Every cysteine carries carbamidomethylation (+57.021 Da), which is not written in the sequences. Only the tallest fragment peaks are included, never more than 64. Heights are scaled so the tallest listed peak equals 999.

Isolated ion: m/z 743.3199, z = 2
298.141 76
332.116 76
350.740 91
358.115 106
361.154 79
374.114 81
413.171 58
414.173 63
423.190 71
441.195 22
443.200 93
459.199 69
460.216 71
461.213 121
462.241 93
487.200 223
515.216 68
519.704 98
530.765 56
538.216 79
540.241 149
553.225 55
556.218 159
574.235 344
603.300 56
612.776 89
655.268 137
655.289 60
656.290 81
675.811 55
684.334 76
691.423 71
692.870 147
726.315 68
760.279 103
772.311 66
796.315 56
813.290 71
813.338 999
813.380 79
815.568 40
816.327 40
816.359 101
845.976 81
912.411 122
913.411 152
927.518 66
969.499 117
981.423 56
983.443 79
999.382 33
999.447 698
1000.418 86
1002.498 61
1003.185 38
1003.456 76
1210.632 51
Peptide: [+42.0106]-TDDISVSADYSDR - 0.99
Explained intensity: 48% | Bonds covered: 7 of 12 | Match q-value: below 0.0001 | Protein's organism: Caulobacter vibrioides | Neutral mass: 1484.625 Da | Order not fixed by the main ion series: T1-D3, Y10-R13
Fragment ions: 374.114 b3; 487.200 b4; 540.241 y4; 556.218 b5-H2O; 574.235 b5; 655.268 y5; 655.289 b6-H2O; 726.315 y6; 796.315 y7-NH3; 813.338 y7; 912.411 y8; 981.423 y9-H2O; 999.447 y9

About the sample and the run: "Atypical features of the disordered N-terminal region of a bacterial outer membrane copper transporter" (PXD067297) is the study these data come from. The sample analysed here came from Caulobacter vibrioides NA1000. Proteins were cut into peptides with trypsin. Note that the instrument was timsTOF Pro.